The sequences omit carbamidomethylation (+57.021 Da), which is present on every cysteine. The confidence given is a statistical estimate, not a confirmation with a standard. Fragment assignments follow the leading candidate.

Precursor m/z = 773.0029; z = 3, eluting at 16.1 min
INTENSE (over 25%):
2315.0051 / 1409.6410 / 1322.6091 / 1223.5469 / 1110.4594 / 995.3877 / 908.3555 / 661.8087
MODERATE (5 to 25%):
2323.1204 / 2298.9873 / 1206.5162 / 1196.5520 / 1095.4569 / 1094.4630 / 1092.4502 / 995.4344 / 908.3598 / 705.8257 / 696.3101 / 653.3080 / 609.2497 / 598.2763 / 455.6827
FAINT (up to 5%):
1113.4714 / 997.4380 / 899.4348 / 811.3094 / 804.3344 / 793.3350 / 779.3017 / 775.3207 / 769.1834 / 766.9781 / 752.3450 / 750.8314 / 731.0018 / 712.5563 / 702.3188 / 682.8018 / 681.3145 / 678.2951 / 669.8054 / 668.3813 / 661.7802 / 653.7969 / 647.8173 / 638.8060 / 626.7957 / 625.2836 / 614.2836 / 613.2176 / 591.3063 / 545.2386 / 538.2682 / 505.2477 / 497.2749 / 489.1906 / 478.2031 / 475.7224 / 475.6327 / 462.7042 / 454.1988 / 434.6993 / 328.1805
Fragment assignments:
* 454.1988 = b9-17^2
* 462.7042 = b9^2
* 478.2031 = y4
* 489.1906 = y9-18^2
* 609.2497 = y5
* 653.3080 = b13-17^2
* 661.7802 = y12^2
* 661.8087 = b13^2
* 681.3145 = b6
* 696.3101 = b14-18^2
* 752.3450 = y15-18^2
* 779.3017 = b7-17
* 811.3094 = y7
* 908.3598 = y8
* 995.3877 = y9
* 995.4344 = b10
* 1092.4502 = b11-18
* 1094.4630 = y10
* 1095.4569 = y10 M+1
* 1110.4594 = b11
* 1206.5162 = b12-17
* 1223.5469 = b12
* 1322.6091 = b13
* 1409.6410 = b14
Putative peptide: QALCHADAGADIVSPSDMMDGR [90%]
Elemental formula: C92H149N29O35S3; Mass error: -2.8 ppm; Matched intensity: 69%; Bonds covered: 10 of 21; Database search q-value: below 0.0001; Protein: Delta-aminolevulinic acid dehydratase (Amuc_1730, B2UMJ2); Residues: 156-177; Protein's organism: Akkermansia muciniphila

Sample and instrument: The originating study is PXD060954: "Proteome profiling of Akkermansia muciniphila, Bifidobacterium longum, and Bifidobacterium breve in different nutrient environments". The sample is from Akkermansia muciniphila ATCC BAA-835. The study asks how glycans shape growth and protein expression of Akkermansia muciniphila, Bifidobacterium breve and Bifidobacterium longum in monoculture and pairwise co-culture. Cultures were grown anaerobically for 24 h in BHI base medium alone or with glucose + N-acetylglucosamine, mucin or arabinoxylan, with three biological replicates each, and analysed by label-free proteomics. The sample: strain: ATCC BAA-835; treatment: monoculture; medium: BHI base medium; material: cell pellet; time: 24 h. Digestion protease: trypsin. Instrument: timsTOF Pro.